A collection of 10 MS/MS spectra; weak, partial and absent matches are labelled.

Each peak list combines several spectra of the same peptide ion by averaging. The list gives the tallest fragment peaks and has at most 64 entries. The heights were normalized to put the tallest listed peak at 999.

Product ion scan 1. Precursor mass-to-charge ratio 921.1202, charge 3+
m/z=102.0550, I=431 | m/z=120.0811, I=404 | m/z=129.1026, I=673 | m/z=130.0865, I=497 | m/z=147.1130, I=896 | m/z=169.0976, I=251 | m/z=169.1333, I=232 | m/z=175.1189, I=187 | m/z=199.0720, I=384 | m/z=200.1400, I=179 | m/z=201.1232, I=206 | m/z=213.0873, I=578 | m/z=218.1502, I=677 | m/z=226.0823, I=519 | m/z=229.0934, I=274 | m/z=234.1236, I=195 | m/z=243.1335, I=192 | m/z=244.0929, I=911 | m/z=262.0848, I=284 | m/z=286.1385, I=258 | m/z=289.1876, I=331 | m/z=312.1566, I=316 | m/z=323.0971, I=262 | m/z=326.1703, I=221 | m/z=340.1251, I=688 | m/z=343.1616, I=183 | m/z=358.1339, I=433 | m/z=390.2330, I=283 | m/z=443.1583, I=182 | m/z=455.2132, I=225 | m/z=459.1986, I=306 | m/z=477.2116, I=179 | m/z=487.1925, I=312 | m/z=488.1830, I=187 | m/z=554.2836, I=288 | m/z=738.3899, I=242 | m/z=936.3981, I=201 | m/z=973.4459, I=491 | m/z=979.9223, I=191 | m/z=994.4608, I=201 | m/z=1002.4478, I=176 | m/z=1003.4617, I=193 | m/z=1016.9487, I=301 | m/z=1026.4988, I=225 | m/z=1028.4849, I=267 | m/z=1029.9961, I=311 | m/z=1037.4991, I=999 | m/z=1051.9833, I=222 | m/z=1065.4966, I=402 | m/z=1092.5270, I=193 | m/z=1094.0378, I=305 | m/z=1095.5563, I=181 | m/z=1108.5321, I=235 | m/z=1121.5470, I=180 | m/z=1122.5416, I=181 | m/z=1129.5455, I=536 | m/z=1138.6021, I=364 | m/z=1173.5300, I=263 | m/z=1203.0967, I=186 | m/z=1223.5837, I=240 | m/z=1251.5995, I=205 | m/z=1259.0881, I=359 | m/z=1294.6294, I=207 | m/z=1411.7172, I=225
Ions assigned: 147.1130: y1, 218.1502: y2, 289.1876: y3, 390.2330: y4, 244.0929: b2, 358.1339: b3, 129.1026: y1-H2O, 130.0865: y1-NH3, 200.1400: y2-H2O, 201.1232: y2-NH3, 226.0823: b2-H2O, 340.1251: b3-H2O, 487.1925: b4-H2O, 488.1830: b4-NH3, 102.0550: a1, 120.0811: F immonium
Best hit: ENNFALPAVNC(+57.02)VGTDS(+43.01)INAVLETAAK
P(correct): 0.60
Could also be: another sequence or form [0.40]

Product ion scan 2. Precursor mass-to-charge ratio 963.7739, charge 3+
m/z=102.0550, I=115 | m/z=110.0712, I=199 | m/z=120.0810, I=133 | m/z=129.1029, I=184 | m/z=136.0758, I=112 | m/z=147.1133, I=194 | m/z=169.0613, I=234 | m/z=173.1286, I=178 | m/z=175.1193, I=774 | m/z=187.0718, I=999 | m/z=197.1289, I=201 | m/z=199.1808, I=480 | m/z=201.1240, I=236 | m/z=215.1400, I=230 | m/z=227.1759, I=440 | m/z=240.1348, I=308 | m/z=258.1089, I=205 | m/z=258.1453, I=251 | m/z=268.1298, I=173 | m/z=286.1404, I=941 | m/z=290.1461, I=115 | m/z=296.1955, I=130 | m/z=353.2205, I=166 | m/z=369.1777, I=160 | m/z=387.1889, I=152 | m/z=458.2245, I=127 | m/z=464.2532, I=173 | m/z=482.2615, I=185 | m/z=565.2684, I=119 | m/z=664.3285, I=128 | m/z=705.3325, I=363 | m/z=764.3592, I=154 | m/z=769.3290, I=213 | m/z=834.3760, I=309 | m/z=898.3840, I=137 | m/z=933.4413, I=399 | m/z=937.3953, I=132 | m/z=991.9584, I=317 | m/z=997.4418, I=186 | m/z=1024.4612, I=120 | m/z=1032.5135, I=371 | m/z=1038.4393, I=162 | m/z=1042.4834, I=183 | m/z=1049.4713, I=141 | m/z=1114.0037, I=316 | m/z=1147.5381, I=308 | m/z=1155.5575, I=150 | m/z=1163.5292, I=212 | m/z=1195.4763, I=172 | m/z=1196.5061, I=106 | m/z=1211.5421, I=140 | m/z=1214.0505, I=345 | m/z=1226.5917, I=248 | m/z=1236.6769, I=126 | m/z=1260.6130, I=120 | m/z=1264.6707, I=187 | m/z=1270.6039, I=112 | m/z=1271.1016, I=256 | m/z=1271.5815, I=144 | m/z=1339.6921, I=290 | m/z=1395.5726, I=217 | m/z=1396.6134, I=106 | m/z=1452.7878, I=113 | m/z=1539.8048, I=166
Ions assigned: 175.1193: y1, 290.1461: y2, 565.2684: y4, 769.3290: y6, 997.4418: y8, 1211.5421: y10, 187.0718: b2, 286.1404: b3, 705.3325: y6-CH4SO, 834.3760: y7-CH4SO, 933.4413: y8-CH4SO, 1032.5135: y9-CH4SO, 1147.5381: y10-CH4SO, 1260.6130: y11-CH4SO, 169.0613: b2-H2O, 268.1298: b3-H2O, 482.2615: b5-H2O, 102.0550: a1, 258.1453: a3, 387.1889: int SGLE, 120.0810: F immonium
Best hit: EGVITVEEGSGLENELDVVEGM(+15.99)QFDR with a sodium ion in place of a proton (+21.982 Da) (unlocalised)
P(correct): 0.90

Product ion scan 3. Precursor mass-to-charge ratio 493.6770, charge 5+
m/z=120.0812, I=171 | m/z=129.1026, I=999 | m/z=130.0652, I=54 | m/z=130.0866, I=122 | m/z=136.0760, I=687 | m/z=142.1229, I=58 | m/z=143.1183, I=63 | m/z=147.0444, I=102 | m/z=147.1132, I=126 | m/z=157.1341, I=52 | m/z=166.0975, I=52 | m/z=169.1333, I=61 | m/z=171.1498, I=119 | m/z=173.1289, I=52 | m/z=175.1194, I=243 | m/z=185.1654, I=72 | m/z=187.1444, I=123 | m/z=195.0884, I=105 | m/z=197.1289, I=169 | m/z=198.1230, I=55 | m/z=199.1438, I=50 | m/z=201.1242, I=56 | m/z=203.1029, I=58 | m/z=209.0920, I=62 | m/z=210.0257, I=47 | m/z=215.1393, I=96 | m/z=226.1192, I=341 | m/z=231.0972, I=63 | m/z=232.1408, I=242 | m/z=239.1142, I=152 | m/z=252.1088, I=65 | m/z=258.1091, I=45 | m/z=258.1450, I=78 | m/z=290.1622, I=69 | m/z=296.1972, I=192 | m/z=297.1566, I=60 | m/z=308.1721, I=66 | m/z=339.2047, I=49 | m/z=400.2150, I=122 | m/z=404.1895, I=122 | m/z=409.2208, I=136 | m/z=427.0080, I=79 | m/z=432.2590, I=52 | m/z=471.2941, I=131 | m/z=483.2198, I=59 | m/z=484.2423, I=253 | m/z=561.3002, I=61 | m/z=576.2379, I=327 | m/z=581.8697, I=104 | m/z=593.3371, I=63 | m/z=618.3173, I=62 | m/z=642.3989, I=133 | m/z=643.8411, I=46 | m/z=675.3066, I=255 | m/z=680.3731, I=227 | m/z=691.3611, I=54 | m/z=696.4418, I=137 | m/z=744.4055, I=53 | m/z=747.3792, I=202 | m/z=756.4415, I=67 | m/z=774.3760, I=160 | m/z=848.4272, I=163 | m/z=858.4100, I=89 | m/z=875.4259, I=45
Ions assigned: 147.1132: y1, 471.2941: y4, 696.4418: y6, 581.8697: y10^2+, 774.3760: b7, 129.1026: y1-H2O, 130.0866: y1-NH3, 258.1450: y2-NH3, 258.1091: int AAD, 297.1566: int PQA, 339.2047: int PQL, 483.2198: int PQAAD, 136.0760: Y immonium
Best hit: YDKPQAADSTPKPQLKPKPVQK
P(correct): 0.60
Could also be: another sequence or form [0.40]

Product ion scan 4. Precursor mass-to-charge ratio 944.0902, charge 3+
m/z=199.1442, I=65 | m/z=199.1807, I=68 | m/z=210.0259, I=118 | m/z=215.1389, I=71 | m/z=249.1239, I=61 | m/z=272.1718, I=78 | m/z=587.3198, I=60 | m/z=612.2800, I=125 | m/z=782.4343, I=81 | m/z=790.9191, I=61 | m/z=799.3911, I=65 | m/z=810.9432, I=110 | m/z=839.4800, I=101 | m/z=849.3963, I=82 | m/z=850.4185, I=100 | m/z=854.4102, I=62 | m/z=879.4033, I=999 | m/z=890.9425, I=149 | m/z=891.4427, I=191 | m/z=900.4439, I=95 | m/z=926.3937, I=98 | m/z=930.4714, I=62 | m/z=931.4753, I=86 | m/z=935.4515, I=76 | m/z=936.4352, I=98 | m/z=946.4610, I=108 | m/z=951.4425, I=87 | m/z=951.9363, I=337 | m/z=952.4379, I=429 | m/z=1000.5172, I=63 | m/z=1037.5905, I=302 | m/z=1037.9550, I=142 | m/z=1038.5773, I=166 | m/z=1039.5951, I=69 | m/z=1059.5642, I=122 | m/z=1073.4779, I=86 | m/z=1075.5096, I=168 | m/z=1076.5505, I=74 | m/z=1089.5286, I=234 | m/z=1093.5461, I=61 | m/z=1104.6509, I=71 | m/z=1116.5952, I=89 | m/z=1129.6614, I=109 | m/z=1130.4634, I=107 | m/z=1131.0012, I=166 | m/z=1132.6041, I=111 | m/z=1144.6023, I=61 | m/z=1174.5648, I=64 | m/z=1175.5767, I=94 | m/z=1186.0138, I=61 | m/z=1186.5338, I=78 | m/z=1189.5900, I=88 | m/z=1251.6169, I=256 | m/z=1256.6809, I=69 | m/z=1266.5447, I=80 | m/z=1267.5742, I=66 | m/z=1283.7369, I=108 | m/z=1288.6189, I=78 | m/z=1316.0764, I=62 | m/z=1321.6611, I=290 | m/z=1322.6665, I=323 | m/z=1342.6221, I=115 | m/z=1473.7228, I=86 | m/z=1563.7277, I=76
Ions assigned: 612.2800: y5, 951.9363: y17^2+, 1037.9550: y19^2+, 1073.4779: y20^2+, 1131.0012: y21^2+, 199.1442: b2, 1186.0138: y22-H2O^2+, 952.4379: y17^2+ isotope, 1186.5338: y22-H2O^2+ isotope
Best hit: VVDQQN(+0.98)AGDPAYRPMAGNFAN(+0.98)SC(+57.02)AFK
P(correct): 0.50
Could also be: VVDQQN(+0.98)AGDPAYRPMAGN(+0.98)FANSC(+57.02)AFK [0.35]; another sequence or form [0.15]
The site of the modification is ambiguous.
Protein: Malate synthase G (glcB, P37330)

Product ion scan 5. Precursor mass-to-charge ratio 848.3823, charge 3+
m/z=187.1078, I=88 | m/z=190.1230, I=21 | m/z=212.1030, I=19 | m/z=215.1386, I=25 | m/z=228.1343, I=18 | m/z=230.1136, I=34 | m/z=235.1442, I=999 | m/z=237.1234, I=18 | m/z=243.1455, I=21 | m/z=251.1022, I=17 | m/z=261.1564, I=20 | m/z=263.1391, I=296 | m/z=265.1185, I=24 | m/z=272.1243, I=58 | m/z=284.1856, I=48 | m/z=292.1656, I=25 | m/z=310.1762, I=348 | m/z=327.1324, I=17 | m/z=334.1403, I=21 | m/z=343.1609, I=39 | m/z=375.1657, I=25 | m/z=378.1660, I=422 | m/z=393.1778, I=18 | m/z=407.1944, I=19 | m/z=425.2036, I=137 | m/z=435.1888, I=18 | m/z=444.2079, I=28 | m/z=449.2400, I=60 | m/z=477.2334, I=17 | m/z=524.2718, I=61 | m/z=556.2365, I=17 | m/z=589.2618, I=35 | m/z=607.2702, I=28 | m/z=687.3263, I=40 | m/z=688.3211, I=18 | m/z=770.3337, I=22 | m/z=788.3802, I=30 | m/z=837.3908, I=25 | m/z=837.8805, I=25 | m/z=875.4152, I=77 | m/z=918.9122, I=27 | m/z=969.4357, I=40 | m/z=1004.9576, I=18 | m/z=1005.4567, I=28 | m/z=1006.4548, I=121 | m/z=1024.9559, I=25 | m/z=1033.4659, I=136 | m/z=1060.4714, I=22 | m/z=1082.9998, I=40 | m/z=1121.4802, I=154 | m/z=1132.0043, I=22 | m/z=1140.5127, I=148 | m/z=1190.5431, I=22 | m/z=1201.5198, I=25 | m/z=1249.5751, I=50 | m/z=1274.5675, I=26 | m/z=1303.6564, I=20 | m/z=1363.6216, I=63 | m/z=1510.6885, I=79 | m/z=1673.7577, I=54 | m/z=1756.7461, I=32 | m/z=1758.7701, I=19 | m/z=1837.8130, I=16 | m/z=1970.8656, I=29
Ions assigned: 310.1762: y2, 425.2036: y3, 524.2718: y4, 687.3263: y5, 788.3802: y6, 875.4152: y7, 1006.4548: y8, 1121.4802: y9, 1249.5751: y10, 837.8805: y13^2+, 1837.8130: y14, 1005.4567: y16^2+, 1190.5431: y20^2+, 263.1391: b2, 378.1660: b3, 477.2334: b4, 292.1656: y2-H2O, 407.1944: y3-H2O, 1024.9559: y17-H2O^2+, 1132.0043: y19-H2O^2+, 235.1442: a2, 449.2400: a4, 212.1030: int GAT-H2O, 228.1343: int VGA, 230.1136: int GAT, 237.1234: int TY-CO, 265.1185: int TY, 272.1243: int DVG, 327.1324: int YY, 343.1609: int DVGA, 375.1657: int KN(+0.98)M, 393.1778: int GATY, 688.3211: y5 isotope
Best hit: YVDVGATYYFN(+0.98)KN(+0.98)MSTYVDYK
P(correct): 0.99
Molecular formula: C118H163N23O38S
Calculated monoisotopic mass: 2542.1250 Da
Protein: Outer membrane porin C (ompC, P06996)

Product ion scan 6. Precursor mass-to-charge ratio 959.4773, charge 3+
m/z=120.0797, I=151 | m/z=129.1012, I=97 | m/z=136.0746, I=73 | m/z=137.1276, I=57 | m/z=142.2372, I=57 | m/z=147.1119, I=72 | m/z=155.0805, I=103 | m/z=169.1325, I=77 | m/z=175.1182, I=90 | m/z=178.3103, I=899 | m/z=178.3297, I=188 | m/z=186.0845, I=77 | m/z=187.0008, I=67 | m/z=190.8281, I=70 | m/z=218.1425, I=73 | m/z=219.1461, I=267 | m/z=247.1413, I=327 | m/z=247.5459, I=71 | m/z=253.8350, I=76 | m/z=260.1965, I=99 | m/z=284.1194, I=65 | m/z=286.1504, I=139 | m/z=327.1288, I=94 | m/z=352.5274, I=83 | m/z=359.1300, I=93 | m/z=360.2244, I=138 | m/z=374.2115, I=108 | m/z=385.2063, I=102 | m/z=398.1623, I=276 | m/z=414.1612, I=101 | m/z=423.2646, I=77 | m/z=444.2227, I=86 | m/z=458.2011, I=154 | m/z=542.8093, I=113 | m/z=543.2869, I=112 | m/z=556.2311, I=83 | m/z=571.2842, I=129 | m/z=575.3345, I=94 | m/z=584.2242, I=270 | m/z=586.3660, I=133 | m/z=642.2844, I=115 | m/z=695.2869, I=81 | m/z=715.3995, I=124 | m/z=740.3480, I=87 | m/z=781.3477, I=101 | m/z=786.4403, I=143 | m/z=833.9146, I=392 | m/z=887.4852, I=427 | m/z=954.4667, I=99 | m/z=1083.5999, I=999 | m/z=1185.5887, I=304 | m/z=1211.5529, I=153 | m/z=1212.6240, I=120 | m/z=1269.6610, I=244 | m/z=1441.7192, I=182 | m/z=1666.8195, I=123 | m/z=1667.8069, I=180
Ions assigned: 175.1182: y1, 374.2115: y3, 586.3660: y5, 715.3995: y6, 786.4403: y7, 887.4852: y8, 1083.5999: y10, 1212.6240: y11, 1269.6610: y12, 286.1504: b2, 458.2011: b4, 571.2842: b5, 1211.5529: b11, 385.2063: y7-NH3^2+, 543.2869: a5, 186.0845: int GAG, 284.1194: int GEP, 327.1288: int PDN, 359.1300: int WGD, 398.1623: int NGEP, 414.1612: int PDNS
Best hit: VWGDIPDNSVQPGAGNGEPVTAEVLAQR
P(correct): 0.90
Molecular formula: C124H194N36O43
Calculated monoisotopic mass: 2875.4100 Da
Protein: Multifunctional conjugation protein TraI (traI, P14565)

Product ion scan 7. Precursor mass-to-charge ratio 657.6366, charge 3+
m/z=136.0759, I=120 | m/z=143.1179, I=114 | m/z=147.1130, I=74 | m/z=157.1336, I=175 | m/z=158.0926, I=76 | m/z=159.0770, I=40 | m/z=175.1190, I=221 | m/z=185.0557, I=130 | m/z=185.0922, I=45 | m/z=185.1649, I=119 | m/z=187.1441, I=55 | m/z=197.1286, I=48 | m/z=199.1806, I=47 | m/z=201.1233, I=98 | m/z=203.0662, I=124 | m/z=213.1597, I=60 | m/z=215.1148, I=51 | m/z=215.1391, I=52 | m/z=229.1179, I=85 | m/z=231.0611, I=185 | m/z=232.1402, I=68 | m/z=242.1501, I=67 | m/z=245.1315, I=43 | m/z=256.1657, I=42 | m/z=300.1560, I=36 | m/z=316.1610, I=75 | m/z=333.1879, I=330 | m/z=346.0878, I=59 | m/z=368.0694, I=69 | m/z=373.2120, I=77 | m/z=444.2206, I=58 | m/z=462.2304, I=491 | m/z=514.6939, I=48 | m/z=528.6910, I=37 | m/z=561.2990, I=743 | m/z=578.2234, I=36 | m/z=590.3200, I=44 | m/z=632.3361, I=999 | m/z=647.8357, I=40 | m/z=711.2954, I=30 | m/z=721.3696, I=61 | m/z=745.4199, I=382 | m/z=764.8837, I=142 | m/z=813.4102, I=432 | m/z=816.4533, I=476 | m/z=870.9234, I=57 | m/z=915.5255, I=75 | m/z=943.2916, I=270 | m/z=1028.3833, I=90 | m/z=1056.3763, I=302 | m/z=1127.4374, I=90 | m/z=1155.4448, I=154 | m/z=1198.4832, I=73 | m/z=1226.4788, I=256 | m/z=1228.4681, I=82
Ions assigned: 175.1190: y1, 232.1402: y2, 333.1879: y3, 462.2304: y4, 561.2990: y5, 632.3361: y6, 745.4199: y7, 373.2120: y7^2+, 816.4533: y8, 915.5255: y9, 590.3200: y11^2+, 647.8357: y12^2+, 721.3696: y13^2+, 764.8837: y14^2+, 813.4102: y15^2+, 870.9234: y16^2+, 231.0611: b2, 346.0878: b3, 943.2916: b8, 1056.3763: b9, 1155.4448: b10, 1226.4788: b11, 158.0926: y1-NH3, 215.1148: y2-NH3, 316.1610: y3-NH3, 444.2206: y4-H2O, 203.0662: a2, 1028.3833: a9, 1127.4374: a10, 1198.4832: a11, 159.0770: int TG, 185.0922: int PS, 185.1649: int LV-CO, 201.1233: int VE-CO, 213.1597: int LV, 229.1179: int VE, 256.1657: int ALA, 300.1560: int AVE, 711.2954: int PSFDE(+21.98)L
Best hit: DDDPSFDELVALAVETGR with a sodium ion in place of a proton (+21.982 Da); the site is not settled
P(correct): 0.99
Protein: PTS system mannose-specific EIIAB component (manX, P69797)

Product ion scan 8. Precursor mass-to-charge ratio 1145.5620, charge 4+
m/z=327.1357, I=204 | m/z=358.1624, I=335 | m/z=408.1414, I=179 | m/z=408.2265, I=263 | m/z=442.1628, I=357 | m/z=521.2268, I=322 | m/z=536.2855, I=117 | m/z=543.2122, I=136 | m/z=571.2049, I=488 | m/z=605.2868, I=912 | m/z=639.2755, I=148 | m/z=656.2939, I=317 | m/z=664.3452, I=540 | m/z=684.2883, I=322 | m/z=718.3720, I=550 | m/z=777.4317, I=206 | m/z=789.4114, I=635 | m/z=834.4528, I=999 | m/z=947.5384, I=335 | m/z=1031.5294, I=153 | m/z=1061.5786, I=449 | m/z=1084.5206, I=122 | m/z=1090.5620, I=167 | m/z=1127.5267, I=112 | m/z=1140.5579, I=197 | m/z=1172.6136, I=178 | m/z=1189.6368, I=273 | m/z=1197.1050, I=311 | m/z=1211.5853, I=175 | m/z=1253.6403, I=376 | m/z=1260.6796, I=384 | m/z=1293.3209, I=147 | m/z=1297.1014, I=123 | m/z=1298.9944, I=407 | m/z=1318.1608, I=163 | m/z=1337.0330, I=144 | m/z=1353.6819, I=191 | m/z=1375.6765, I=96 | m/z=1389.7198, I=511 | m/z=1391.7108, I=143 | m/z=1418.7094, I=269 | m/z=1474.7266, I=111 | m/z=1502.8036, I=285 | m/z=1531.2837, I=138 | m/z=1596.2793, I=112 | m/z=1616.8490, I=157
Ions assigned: 408.2265: y4, 536.2855: y5, 664.3452: y7, 777.4317: y8, 834.4528: y9, 947.5384: y10, 1061.5786: y11, 1189.6368: y12, 1260.6796: y13, 1389.7198: y14, 1502.8036: y15, 1337.0330: y37^3+, 327.1357: b2, 442.1628: b3, 571.2049: b4, 684.2883: b5, 1211.5853: b31^3+, 1172.6136: y12-NH3, 543.2122: a4, 656.2939: a5, 358.1624: int DEL, 408.1414: int YDE, 521.2268: int YDEL
Best hit: YYDELPTEGN(+0.98)EHGQAFRDVELEKELLIEAQNLGLGAQFGGK
P(correct): 0.80
Could also be: YYDELPTEGNEHGQ(+0.98)AFRDVELEKELLIEAQNLGLGAQFGGK [0.05]
The site of the modification is ambiguous.
Protein: Fumarate hydratase class I, aerobic (fumA, P0AC33)

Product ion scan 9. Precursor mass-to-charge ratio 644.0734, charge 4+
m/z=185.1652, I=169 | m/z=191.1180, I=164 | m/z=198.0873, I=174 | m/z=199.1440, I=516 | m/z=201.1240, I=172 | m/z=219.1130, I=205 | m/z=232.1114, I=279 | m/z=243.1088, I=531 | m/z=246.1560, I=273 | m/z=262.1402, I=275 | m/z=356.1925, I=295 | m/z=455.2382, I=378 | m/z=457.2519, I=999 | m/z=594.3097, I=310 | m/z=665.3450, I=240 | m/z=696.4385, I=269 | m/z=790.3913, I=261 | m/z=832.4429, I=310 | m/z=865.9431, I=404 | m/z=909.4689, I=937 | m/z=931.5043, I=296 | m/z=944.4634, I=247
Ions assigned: 457.2519: y4, 594.3097: y5, 665.3450: y6, 909.4689: y8, 455.2382: y8^2+, 199.1440: b2, 790.3913: b7, 944.4634: b9, 191.1180: int FA-CO, 201.1240: int LS, 219.1130: int FA
Best hit: VVFC(+57.02)GINPGLSSAGTGFPFAHPANR
P(correct): 0.90
Molecular formula: C116H173N33O32S
Calculated monoisotopic mass: 2572.2645 Da
Protein: G/U mismatch-specific DNA glycosylase (mug, P0A9H1)

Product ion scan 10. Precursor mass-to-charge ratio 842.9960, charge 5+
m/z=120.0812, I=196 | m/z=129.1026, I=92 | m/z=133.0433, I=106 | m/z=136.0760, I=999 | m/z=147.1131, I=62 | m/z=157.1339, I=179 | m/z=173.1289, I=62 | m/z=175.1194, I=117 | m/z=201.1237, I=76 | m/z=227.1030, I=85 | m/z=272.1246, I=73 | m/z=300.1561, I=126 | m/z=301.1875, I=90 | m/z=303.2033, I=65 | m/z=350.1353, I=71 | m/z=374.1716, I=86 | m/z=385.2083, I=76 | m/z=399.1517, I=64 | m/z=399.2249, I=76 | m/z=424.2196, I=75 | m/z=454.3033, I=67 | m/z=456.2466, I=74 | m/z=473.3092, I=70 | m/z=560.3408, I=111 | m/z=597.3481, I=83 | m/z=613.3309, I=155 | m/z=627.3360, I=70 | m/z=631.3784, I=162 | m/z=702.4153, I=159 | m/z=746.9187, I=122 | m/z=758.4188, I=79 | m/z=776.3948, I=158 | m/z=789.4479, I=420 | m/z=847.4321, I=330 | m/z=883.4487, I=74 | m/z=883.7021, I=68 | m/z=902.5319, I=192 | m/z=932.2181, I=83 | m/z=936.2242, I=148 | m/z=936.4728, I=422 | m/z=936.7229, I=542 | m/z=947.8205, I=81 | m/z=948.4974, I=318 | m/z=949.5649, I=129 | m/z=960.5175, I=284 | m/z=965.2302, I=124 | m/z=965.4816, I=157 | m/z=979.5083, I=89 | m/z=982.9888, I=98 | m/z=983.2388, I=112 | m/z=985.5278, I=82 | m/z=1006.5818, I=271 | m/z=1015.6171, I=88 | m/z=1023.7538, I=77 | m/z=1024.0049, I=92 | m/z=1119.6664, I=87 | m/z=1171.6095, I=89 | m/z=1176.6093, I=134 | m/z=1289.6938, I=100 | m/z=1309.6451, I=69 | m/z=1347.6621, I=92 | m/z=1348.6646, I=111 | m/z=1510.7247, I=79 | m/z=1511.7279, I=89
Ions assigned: 175.1194: y1, 597.3481: y5, 949.5649: y9, 1006.5818: y10, 1119.6664: y11, 560.3408: y11^2+, 746.9187: y14^2+, 374.1716: int PEF, 120.0812: F immonium, 133.0433: C(cam) immonium, 136.0760: Y immonium
Best hit: YHQFSGC(+57.02)INC(+57.02)GLC(+57.02)YAAC(+57.02)PQFGLNPEFIGPAAITLAHR
P(correct): 0.60
Could also be: another sequence or form [0.40]

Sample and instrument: The sample under study is from Escherichia coli. Fragmentation by HCD.